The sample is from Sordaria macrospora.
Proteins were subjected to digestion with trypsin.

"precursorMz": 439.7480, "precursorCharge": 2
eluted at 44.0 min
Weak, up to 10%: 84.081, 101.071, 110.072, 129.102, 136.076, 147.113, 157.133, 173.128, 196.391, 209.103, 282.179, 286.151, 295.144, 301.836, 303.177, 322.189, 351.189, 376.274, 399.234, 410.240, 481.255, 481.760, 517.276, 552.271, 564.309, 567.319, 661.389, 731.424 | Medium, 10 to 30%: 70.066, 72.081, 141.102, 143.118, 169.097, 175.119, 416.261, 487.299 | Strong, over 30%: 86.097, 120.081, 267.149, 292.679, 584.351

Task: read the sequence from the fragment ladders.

A neutral mass of 877.481 Da follows from the precursor at m/z 439.7480 with charge 2+.

y ions, from the C-terminus, starting at water plus a proton (19.018):
y1 175.119: +156.101 = R
y2 303.177: +128.058 = Q
y3 416.261: +113.084 = L/I
y4 487.299: +71.038 = A
y5 584.351: +97.052 = P
y6 731.424: +147.073 = F
Intact peptide (MH+) less the final y ion: 147.06 = F

The peptide FFPALQR is the match, with a theoretical mass of 877.481 Da. The steps do not tell L from I, so the letters chosen there are not shown by the ladders.

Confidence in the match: 0.99
Assignments: 70.066 = P immonium, 86.097 = L/I immonium, 101.071 = Q immonium, 120.081 = F immonium, 141.102 = int. PA-CO, 169.097 = int. PA, 175.119 = y1, 267.149 = a2, 282.179 = int. PAL, 286.151 = y2-NH3, 292.679 = y5^2, 295.144 = b2, 303.177 = y2, 399.234 = y3-NH3, 410.240 = int. PALQ, 416.261 = y3, 487.299 = y4, 584.351 = y5, 731.424 = y6